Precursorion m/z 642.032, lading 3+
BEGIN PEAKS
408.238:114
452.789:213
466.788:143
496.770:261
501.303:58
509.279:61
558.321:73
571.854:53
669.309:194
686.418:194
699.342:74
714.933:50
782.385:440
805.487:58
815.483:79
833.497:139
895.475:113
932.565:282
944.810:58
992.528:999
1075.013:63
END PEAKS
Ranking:
1) KGTITGKFVPILC[Carbamidomethyl]GSAFK (very strong, 99%)
Molecular formula: C89H146N22O23S
Calculated monoisotopic mass: 1923.0652 Da
Share of listed intensity explained: 86%
Explained peaks:
- y9, 992.528
- y7, 782.385
- b9, 932.565
- y9(2+), 496.770
- y6, 669.309
- b7, 686.418
- b9(2+), 466.788
- b8, 833.497
- b8-18(2+), 408.238
- y8, 895.475
- b8-18, 815.483
- b6, 558.321
- y5, 509.279
- b5, 501.303
- b11(2+), 571.854

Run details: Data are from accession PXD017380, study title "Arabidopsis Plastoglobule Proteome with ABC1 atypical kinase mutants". The material is from Arabidopsis thaliana. Sample details: strain: Col-0; time: 2.5 weeks growth; medium: soil, 16 hour photoperiod. The protein sample was treated with trypsin for digestion. Which instrument? Q Exactive.